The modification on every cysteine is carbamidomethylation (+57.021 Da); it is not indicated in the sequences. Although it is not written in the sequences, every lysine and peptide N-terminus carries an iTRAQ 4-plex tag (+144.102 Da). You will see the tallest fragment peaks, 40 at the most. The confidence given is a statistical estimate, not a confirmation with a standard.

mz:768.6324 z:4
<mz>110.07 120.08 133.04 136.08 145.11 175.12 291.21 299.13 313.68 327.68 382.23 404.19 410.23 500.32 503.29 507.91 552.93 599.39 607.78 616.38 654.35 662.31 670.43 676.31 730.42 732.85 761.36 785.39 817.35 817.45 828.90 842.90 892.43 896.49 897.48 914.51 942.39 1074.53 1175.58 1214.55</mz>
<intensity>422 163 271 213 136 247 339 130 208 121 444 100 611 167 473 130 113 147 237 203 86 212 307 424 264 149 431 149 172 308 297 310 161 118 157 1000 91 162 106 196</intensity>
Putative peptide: AGHPFMWNEHLGYVLTCPSNLGTGLR
Confidence in the match: almost certain
Modifications: only the fixed ones; Formula: C135[13C]3H207N38[15N]O37S2; Calculated mass: 3070.5028 Da; Precursor error: -0.7 ppm; Share of listed intensity explained: 78%; Bonds covered: 17 of 25; Organism: Mus musculus; Observed mass: 3070.500 Da; Order taken from the database: A1-H3, P4-F5, W7-E9, G22-L25
Peak identities: {"110.07": "imm H", "120.08": "imm F", "133.04": "imm C(cam)", "136.08": "imm Y", "145.11": "intact tag", "175.12": "y1", "299.13": "int. PSN", "327.68": "b5²⁺", "382.23": "a3", "410.23": "b3", "503.29": "y5", "507.91": "b12³⁺", "607.78": "b9²⁺", "616.38": "y6", "654.35": "b5", "676.31": "b10²⁺", "730.42": "y7", "732.85": "b11²⁺", "761.36": "b12²⁺", "785.39": "b6", "817.45": "y8", "842.90": "b13²⁺", "892.43": "b14²⁺", "896.49": "y9-H2O", "897.48": "y9-NH3", "914.51": "y9", "1074.53": "y10", "1175.58": "y11", "1214.55": "b9"}

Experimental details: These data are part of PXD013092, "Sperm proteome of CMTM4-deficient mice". Sampled organism(s): Mus musculus. Sample conditions: material: sperm; itraq mix: Cmtm4 knockout and wild type. The peptides result from digestion with trypsin. The instrument used was Q Exactive.